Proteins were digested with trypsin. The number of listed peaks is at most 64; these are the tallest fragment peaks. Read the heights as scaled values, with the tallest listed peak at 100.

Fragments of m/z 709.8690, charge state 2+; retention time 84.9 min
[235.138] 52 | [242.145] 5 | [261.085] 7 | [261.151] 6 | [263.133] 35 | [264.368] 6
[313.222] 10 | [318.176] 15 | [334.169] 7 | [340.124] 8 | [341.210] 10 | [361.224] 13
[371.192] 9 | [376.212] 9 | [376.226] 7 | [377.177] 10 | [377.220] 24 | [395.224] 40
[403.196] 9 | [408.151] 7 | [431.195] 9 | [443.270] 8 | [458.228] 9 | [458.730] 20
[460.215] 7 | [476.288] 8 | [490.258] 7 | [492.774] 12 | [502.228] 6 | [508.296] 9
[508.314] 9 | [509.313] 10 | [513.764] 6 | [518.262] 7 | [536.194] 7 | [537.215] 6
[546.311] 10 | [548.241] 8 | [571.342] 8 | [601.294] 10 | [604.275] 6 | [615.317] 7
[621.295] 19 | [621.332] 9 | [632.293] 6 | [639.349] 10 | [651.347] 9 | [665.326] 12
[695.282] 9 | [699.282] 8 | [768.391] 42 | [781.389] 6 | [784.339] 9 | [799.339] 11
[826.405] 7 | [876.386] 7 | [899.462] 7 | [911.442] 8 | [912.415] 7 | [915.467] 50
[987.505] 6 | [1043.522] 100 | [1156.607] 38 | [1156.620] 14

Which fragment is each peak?
y3 (395.224) | y4 (508.314) | y5 (639.349) | y6 (768.391) | y7 (915.467) | y7^2+ (458.228) | y9 (1043.522) | y10 (1156.607) | b3 (376.226) | b6 (651.347) | b8 (911.442) | y3-H2O (377.220) | y5-H2O (621.332)

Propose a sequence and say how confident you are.
YVIGAFEMLFTK
Confidence: confident

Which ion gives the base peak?
At m/z 1043.522: y9, corresponding to the last 9 residues (GAFEMLFTK), charge 1+.

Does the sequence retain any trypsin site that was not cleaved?
None present.